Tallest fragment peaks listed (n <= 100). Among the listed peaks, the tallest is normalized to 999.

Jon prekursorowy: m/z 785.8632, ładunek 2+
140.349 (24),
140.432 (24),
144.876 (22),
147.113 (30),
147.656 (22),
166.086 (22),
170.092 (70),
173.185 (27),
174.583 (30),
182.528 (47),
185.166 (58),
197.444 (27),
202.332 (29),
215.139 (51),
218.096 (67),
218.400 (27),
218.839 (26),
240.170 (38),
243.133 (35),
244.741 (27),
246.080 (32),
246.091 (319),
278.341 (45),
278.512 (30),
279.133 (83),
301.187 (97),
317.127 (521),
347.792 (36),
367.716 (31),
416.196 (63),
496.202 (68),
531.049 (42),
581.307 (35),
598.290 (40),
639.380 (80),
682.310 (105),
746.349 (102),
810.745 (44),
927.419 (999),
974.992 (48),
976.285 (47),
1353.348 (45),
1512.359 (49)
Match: NMAVLDPPDADHLY, 30%; else something unlisted, 70%
Neutral mass: 1569.712 Da
Peak identities: 927.419 = y8, 317.127 = b3, 246.091 = b2, 496.202 = internal PPDAD, 218.096 = a2, 416.196 = b4

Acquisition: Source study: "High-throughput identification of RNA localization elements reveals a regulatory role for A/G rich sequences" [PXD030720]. The analysed material came from Mus musculus. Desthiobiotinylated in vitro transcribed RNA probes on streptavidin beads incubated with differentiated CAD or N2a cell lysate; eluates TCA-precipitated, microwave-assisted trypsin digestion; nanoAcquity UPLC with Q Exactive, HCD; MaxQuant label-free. Recorded for this sample: material: RNA pull-down eluate from differentiated neuronal cell lysate; extract: desthiobiotinylated RNA affinity purification. Digested with trypsin. Instrument | Q Exactive HF. Fragment m/z values are singly charged equivalents where a charge could be assigned, and as recorded otherwise.